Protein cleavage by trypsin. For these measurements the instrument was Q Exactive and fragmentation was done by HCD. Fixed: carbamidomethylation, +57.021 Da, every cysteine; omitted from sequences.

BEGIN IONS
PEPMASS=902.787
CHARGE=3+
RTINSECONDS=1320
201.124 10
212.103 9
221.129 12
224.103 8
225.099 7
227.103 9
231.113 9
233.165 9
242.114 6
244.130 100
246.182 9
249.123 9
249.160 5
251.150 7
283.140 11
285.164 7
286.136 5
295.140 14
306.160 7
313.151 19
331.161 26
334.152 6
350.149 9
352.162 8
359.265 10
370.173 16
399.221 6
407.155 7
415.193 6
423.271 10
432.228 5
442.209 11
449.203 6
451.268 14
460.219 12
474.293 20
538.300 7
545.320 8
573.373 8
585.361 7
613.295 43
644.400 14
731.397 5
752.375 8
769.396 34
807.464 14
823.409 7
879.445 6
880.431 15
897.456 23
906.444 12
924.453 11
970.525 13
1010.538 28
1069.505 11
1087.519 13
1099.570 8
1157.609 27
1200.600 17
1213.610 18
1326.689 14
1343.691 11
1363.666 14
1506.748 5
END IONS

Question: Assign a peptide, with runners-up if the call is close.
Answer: SLLHSNGNTYLYWFLQRPGQSPQ, 0.99

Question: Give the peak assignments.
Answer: y2+ 244.130, y3+ 331.161, y6+ 613.295, y7+ 769.396, y8+ 897.456, y9+ 1010.538, y10+ 1157.609, y11+ 1343.691, y12+ 1506.748, b2+ 201.124, b4+ 451.268, b5+ 538.300, b8+ 823.409, b9+ 924.453, b10+ 1087.519, b11+ 1200.600, b12+ 1363.666, y2-NH3+ 227.103, y3-H2O+ 313.151, y7-NH3+ 752.375, y8-H2O+ 879.445, y8-NH3+ 880.431, b9-H2O+ 906.444, b10-H2O+ 1069.505, a4+ 423.271, int(HS) 225.099, int(LH) 251.150, int(PGQ) 283.140, int(YW) 350.149, int(PGQS) 370.173, int(FLQR) 545.320

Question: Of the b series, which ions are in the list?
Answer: b2, b4, b5, b8, b9, b10, b11 and b12.

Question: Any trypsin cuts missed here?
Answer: Zero missed sites.

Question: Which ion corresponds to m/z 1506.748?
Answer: Ion: y12+. m/z: 1506.748. Corresponds to the last 12 residues (YWFLQRPGQSPQ), charge 1+.